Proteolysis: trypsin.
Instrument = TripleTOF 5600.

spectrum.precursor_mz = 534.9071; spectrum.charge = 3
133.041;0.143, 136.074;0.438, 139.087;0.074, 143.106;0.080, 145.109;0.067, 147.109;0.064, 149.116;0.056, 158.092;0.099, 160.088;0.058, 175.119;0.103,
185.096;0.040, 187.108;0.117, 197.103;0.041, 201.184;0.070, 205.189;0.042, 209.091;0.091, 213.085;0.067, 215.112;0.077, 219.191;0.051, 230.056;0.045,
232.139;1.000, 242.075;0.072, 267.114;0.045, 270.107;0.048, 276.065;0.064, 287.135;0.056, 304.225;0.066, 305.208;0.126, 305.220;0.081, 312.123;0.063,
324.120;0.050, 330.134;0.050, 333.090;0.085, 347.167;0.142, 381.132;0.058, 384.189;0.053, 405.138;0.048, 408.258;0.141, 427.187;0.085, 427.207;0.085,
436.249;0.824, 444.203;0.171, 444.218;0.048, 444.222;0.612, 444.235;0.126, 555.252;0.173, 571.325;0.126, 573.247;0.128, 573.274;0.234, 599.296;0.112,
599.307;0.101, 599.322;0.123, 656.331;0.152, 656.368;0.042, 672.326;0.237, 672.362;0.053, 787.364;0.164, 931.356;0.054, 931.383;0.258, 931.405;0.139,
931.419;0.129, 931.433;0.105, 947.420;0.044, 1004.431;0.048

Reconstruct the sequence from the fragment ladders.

At charge 3+, a precursor m/z of 534.9071 gives a neutral mass of 1601.699 Da.

Series: y; read from: C-terminus; start: water plus a proton (19.018):
y1 175.119: +156.101 = R
y2 232.139: +57.020 = G
y3 347.167: +115.028 = D
y4 444.222: +97.055 = P
y5 573.274: +129.052 = E
y6 672.326: +99.052 = V
y7 787.364: +115.038 = D
Taking the last y ion from MH+ leaves 815.34 = a stretch of undetermined residues

b ladder, starting at 1.007 for a proton, read from the N-terminus:
b1 436.249: +435.242 = M with the terminal +304.21
b2 599.322: +163.073 = Y
b3 656.331: +57.009 = G
b5 931.405: +275.074 = a gap that could be C(+57.02) + D, or M(+15.99) + Q

Between the cleavages of b 656.331 and y 787.364, by the precursor mass: 160.02 = C(+57.02)

The sequence assigned to this spectrum is (+304.21)-MYGC(+57.02)DVEPDGR, and its computed mass is 1601.712 Da.

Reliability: firm
Fragment assignments: 136.074 [imm(Y)] | 158.092 [y1-NH3] | 175.119 [y1] | 213.085 [internal PD] | 215.112 [y2-NH3] | 232.139 [y2] | 270.107 [internal PDG] | 276.065 [internal C(+57.02)D] | 287.135 [y5^2] | 330.134 [y3-NH3] | 347.167 [y3] | 408.258 [a1] | 427.187 [y4-NH3] | 436.249 [b1] | 444.222 [y4] | 555.252 [y5-H2O] | 571.325 [a2] | 573.274 [y5] | 599.322 [b2] | 656.331 [b3] | 672.326 [y6] | 787.364 [y7] | 931.405 [b5]